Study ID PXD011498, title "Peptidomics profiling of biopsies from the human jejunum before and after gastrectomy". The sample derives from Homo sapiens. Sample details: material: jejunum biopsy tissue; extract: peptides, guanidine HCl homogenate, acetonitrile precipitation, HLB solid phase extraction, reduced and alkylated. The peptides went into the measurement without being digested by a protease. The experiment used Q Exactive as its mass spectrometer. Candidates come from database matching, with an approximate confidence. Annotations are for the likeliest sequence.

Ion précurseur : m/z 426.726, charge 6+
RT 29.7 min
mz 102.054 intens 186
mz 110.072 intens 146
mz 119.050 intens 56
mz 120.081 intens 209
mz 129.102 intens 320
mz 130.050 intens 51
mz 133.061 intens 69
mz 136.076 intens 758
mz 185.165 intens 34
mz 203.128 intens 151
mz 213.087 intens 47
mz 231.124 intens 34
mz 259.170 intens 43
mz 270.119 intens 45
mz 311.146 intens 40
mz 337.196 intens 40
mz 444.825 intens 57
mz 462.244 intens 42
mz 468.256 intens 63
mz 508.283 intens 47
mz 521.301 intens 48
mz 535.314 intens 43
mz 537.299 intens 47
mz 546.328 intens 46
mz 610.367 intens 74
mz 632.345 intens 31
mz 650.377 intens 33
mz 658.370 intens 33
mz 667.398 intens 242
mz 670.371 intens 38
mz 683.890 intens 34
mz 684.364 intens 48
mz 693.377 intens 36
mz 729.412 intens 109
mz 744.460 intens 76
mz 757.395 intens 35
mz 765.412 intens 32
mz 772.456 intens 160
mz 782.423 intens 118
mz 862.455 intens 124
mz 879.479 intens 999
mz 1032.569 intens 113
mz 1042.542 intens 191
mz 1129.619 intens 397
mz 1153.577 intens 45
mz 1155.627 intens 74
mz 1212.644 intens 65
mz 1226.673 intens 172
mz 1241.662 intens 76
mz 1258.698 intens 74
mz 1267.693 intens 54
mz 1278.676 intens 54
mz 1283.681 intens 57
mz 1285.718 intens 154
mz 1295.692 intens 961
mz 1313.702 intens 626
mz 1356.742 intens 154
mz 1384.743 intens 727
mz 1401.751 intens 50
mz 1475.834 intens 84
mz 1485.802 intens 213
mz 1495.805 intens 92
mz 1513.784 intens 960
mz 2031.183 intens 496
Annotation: 102.054 is imm E; 110.072 is imm H; 133.061 is y1+; 136.076 is imm Y; 213.087 is PD internal; 270.119 is y2+; 610.367 is PDLRK internal; 650.377 is y5-NH3+; 667.398 is y5+; 684.364 is b12-NH3++; 757.395 is b13++; 782.423 is y6+; 862.455 is y7-NH3+; 879.479 is y7+; 1032.569 is b8+; 1042.542 is y8+; 1129.619 is b9+; 1153.577 is y9-H2O+; 1226.673 is b10+; 1285.718 is a11+; 1295.692 is b11-H2O+; 1313.702 is b11+; 1356.742 is a12+; 1384.743 is b12+; 1513.784 is b13+
Best candidate: ASERRRLYPPSAEYPDLRKHN (confidence 0.99)
Modifications: none; Chemical formula: C111H175N37O33; Intensity explained: 69%; Backbone bonds with an ion: 11 of 20; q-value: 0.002; Protein match: Creatine kinase U-type, mitochondrial (CKMT1A, P12532); Taxon: Homo sapiens; Observed mass: 2554.312 Da